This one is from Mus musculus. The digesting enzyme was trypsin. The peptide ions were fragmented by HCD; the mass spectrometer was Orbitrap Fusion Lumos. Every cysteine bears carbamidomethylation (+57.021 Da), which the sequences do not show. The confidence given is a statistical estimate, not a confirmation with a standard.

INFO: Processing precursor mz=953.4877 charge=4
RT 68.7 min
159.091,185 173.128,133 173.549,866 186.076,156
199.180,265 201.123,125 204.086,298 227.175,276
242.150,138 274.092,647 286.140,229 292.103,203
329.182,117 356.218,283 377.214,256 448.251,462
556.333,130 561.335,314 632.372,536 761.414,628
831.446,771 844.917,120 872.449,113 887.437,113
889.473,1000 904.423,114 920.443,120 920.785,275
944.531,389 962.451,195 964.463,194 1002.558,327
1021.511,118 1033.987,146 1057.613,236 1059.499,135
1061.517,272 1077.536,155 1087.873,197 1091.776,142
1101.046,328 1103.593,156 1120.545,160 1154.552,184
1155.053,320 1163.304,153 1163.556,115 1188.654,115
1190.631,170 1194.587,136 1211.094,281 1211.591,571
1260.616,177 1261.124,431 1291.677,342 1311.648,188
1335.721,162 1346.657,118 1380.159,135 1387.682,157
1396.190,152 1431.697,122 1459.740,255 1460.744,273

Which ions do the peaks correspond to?
mz,ion
377.214,y(3)
448.251,y(4)
561.335,y(5)
632.372,y(6)
761.414,y(7)
889.473,y(8)
1002.558,y(9)
1190.631,y(11)
1291.677,y(12)
227.175,b(2)
356.218,b(3)
556.333,b(5)
1346.657,b(13)
1459.740,b(14)
1154.552,b(21)++
1211.094,b(22)++
872.449,y(8)-NH3
1396.190,b(26)-H2O++
199.180,a(2)
173.128,internal-LS-CO
201.123,internal-LS
242.150,internal-LQ
1155.053,b(21)++ 13C
1211.591,b(22)++ 13C
1460.744,b(14) 13C

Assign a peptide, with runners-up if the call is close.
LLELSPPGHTDEGLPEKSYEDLVTSTLQEALATTR
How sure: 99%
Runners-up: none